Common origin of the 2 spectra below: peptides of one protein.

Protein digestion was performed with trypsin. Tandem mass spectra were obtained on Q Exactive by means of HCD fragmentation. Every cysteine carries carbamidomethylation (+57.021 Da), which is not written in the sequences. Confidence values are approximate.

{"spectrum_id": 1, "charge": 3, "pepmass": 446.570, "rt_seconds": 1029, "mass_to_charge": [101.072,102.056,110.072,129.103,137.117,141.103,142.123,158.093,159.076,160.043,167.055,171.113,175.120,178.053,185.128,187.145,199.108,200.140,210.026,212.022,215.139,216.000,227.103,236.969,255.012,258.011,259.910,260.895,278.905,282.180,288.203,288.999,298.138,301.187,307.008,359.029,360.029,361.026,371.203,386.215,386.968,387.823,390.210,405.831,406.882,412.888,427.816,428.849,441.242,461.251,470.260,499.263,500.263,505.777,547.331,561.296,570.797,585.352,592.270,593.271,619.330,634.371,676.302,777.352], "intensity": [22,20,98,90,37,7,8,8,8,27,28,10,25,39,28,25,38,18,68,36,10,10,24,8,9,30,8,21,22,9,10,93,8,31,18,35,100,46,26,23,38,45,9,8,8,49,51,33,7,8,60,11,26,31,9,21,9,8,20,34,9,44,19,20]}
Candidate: TPEAPAHSEK(+8.01)PR(+10.01)
Certainty: very strong
Alternatives: -
Annotated peaks: 185.13 is y1, 282.18 is y2, 547.33 is y4, 634.37 is y5, 386.22 is y6 2+, 470.26 is y8 2+, 505.78 is y9 2+, 412.89 is y11 3+, 199.11 is b2, 461.25 is y8-H2O 2+, 561.30 is y10-H2O 2+, 171.11 is a2, 298.14 is internal PEA, 102.06 is E immonium, 110.07 is H immonium

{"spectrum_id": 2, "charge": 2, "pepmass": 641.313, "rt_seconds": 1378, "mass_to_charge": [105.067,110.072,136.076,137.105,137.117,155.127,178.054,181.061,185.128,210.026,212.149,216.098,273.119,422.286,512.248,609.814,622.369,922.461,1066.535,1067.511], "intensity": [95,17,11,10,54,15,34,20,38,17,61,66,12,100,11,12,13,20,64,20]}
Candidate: SQGSGNEAEPLGK(+8.01)
Certainty: very strong
Alternatives: -
Annotated peaks: 155.13 is y1, 212.15 is y2, 422.29 is y4, 622.37 is y6, 1066.54 is y11, 216.10 is b2, 273.12 is b3, 137.12 is y1-H2O

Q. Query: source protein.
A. SPATS2-like protein (SPATS2L, Q9NUQ6, Homo sapiens).

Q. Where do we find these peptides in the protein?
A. SQGSGNEAEPLGK (452-464), TPEAPAHSEKPR (498-509).

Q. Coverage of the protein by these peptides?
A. 25 of 558 residues; coverage 4%.